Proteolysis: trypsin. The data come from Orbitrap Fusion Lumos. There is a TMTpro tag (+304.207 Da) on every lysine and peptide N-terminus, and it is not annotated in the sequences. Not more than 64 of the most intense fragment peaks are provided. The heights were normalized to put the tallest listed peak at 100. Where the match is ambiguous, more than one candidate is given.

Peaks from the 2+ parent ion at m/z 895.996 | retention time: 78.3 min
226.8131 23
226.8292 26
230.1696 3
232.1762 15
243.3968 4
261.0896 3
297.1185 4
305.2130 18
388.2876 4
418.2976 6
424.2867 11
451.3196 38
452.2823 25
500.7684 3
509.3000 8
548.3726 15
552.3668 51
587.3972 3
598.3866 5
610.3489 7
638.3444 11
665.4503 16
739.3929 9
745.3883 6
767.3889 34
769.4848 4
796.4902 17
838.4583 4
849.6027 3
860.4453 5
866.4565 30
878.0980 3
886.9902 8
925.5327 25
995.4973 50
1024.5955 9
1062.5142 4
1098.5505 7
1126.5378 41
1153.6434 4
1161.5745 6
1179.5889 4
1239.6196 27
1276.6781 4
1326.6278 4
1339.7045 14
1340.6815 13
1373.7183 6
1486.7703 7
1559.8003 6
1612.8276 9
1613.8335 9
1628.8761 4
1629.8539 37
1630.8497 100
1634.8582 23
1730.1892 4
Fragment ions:
int EM 261.0896
tag ion 305.2130
a1 424.2867
y1 451.3196
b1 452.2823
b2 509.3000
y2 552.3668
a3 610.3489
b3 638.3444
y3 665.4503
a4 739.3929
b4 767.3889
y4 796.4902
a5 838.4583
b5 866.4565
precursor-H2O++ 886.9902
y5 925.5327
b6 995.4973
y6 1024.5955
a7 1098.5505
b7 1126.5378
y7 1153.6434
b8 1239.6196
y9 1339.7045
b9 1340.6815
Putative peptide: FGEEVEMITK [confident]
Molecular formula: C68[13C]14H133N13[15N]4O24S
Theoretical neutral mass: 1789.9781 Da
Explained intensity: 57%
Order taken from the database: none